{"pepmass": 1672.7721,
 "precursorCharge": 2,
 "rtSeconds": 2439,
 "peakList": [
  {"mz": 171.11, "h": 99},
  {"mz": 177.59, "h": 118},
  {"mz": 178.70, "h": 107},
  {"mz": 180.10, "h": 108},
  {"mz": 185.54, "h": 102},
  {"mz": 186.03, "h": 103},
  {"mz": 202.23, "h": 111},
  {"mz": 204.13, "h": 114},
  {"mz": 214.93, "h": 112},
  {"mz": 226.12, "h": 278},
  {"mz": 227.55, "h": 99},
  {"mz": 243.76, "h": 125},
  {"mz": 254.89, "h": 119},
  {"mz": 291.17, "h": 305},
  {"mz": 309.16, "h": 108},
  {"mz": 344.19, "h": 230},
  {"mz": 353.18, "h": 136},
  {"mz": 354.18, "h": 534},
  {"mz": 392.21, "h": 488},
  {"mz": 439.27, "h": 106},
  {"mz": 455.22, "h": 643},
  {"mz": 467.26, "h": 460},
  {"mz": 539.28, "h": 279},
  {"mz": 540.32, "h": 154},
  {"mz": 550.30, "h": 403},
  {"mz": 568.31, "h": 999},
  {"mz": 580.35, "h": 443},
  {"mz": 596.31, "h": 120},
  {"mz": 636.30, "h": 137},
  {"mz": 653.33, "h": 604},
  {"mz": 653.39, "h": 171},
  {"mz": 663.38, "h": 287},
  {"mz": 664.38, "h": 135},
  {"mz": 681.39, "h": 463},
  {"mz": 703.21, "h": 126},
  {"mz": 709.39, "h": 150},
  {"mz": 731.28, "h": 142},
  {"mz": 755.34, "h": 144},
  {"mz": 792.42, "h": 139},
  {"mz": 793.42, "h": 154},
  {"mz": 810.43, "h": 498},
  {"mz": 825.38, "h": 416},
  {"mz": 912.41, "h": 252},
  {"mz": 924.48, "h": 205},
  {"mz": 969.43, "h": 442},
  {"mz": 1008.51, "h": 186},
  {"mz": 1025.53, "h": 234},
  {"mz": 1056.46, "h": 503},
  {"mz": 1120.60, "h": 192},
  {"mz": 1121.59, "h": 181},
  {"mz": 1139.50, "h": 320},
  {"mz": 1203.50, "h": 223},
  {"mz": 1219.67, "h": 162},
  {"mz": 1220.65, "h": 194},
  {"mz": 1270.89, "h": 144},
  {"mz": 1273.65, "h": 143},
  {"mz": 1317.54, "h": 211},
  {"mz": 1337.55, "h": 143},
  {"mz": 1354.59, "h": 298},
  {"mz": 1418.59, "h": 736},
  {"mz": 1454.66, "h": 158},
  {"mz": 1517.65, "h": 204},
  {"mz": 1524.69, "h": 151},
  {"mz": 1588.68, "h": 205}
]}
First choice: TPQQLIENTLVNSSC(cam)AAVTNM(ox)SGSGDNFTSGK (confidence 0.99)
Modifications: carbamidomethylation on C15 and oxidation on M21
Backbone bonds with an ion: 20 of 31
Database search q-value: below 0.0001
Protein match: T9SS type B sorting domain-containing protein (Fjoh_4934, A5FA40)
Residues: 32-63
Taxon: Flavobacterium johnsoniae
Residues whose order the peaks leave open: T1-Q4, L10-A16, G25-D26, G31-K32
Identified fragments: 171.11 -> a2, 204.13 -> y2, 226.12 -> int. PQ, 291.17 -> y3, 309.16 -> b3-H2O, 354.18 -> int. PQQ, 392.21 -> y4, 455.22 -> b4, 467.26 -> int. PQQL, 539.28 -> y5, 540.32 -> a5, 550.30 -> b5-H2O, 568.31 -> b5, 580.35 -> int. PQQLI, 636.30 -> y6-NH3, 653.33 -> y6, 663.38 -> b6-H2O, 681.39 -> b6, 709.39 -> int. PQQLIE, 792.42 -> b7-H2O, 810.43 -> b7, 825.38 -> y8, 912.41 -> y9, 924.48 -> b8, 969.43 -> y10, 1008.51 -> b9-NH3, 1025.53 -> b9, 1056.46 -> y11, 1120.60 -> b10-H2O, 1121.59 -> b10-NH3, 1139.50 -> y12-CH4SO, 1203.50 -> y12, 1219.67 -> b11-H2O, 1220.65 -> b11-NH3, 1317.54 -> y13, 1354.59 -> y14-CH4SO, 1418.59 -> y14, 1517.65 -> y15, 1524.69 -> y16-CH4SO, 1588.68 -> y16

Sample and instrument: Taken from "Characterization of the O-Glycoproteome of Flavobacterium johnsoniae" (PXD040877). The sample was prepared from Flavobacterium johnsoniae UW101. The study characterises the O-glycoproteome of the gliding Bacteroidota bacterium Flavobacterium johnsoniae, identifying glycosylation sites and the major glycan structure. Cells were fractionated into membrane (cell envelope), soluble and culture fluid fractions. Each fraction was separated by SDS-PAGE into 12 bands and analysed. Sample details: strain: UW101; extract: SDS-PAGE gel bands, trypsin digest. The digestion used trypsin. Run on Orbitrap Fusion Lumos.